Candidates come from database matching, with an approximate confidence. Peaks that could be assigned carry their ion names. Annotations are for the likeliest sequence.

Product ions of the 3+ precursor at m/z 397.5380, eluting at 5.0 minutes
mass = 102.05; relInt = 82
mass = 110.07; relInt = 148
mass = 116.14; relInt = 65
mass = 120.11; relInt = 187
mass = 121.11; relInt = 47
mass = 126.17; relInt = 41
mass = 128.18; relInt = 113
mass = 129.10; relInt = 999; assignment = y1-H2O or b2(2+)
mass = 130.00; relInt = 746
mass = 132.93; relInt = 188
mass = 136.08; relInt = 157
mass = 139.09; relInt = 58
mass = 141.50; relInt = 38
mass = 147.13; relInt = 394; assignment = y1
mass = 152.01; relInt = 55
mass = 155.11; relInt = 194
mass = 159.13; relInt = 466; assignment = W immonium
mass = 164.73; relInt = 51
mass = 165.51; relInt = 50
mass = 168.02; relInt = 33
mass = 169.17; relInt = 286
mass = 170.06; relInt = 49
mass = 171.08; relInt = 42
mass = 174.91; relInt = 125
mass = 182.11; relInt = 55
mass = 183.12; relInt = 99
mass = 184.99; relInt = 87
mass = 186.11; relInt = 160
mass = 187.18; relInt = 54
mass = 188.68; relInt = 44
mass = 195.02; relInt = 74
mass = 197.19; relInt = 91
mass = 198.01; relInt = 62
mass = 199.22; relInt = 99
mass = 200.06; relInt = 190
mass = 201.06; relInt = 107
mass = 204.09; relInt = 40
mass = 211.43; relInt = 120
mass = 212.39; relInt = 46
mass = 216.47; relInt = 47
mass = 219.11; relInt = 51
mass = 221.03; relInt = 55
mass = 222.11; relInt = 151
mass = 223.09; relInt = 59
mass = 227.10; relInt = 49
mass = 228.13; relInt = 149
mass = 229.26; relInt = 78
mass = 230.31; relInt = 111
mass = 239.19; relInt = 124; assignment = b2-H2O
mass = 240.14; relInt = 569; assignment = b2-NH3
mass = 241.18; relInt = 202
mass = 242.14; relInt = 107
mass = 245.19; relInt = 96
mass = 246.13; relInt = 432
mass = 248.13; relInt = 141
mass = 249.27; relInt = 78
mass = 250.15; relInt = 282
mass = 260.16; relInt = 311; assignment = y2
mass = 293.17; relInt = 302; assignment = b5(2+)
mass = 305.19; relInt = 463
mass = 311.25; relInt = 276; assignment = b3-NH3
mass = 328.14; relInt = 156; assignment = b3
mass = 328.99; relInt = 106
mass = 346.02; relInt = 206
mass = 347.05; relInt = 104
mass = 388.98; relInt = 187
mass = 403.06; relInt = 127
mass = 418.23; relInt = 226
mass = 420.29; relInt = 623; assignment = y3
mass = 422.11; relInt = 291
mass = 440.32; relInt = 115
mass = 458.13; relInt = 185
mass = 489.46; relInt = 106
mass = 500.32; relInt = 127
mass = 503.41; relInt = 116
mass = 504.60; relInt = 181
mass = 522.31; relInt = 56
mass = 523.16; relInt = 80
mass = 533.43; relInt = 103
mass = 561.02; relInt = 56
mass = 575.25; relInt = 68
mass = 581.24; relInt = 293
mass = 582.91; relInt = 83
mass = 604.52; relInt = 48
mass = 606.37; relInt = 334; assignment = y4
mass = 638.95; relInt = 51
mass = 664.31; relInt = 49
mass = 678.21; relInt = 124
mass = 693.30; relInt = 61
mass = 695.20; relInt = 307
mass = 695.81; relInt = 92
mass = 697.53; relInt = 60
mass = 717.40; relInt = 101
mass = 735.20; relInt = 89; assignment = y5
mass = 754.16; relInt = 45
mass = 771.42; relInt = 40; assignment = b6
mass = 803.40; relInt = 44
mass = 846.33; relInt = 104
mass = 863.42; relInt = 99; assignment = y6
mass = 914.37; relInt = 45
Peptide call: QKAQEWC[Carbamidomethyl]IK [near certain, 99%]
Mods: carbamidomethylation on C7 | Molecular formula: C52H83N15O15S | Mass error: +0.7 ppm | Explained intensity: 31% | Bond coverage: 6 of 8 | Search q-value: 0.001 | Neutral mass: 1189.592 Da | Order not shown by the fragments: Q1-A3

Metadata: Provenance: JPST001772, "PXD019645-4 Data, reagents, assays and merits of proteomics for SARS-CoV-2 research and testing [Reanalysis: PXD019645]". Enzymatic digestion was performed using trypsin. Spectra were acquired on Orbitrap Fusion Lumos. The fragment scans are low resolution (about ±0.5 m/z).